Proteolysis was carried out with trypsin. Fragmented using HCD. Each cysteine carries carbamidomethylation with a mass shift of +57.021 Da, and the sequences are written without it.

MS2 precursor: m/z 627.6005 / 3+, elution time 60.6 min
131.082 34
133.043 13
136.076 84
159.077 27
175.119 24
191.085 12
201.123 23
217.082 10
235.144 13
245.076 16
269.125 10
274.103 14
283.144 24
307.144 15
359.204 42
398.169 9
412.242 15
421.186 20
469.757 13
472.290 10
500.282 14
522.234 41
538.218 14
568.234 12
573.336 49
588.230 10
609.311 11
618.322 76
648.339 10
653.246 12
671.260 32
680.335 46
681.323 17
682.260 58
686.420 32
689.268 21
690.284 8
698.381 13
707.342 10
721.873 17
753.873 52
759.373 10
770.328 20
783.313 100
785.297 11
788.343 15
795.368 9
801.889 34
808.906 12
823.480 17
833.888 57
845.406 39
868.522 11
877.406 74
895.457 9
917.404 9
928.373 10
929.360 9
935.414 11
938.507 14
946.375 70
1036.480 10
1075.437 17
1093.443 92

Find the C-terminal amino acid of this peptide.
Residue: lysine (K).

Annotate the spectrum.
y2 307.144 | y3 421.186 | y4 522.234 | y5 682.260 | y6 783.313 | y7 946.375 | y8 1093.443 | b2 159.077 | b3 274.103 | b6 588.230 | b7 689.268 | b8 788.343 | b9 935.414 | y8-H2O 1075.437 | y8-H2O++ 538.218 | b7-H2O 671.260 | b8-H2O 770.328 | b9-H2O 917.404 | a2 131.082 | internal TV 201.123 | internal DE-CO 217.082 | internal DE 245.076 | imm(C(cam)) 133.043 | imm(Y) 136.076

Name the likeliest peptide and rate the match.
SADEGQTVFYTCTNCK
Confidence in the match: secure, 99%
Alternatives: none close

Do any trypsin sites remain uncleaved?
No site was missed.

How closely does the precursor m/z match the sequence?
Using the theoretical m/z of 627.5978, one obtains an error of +4.3 ppm.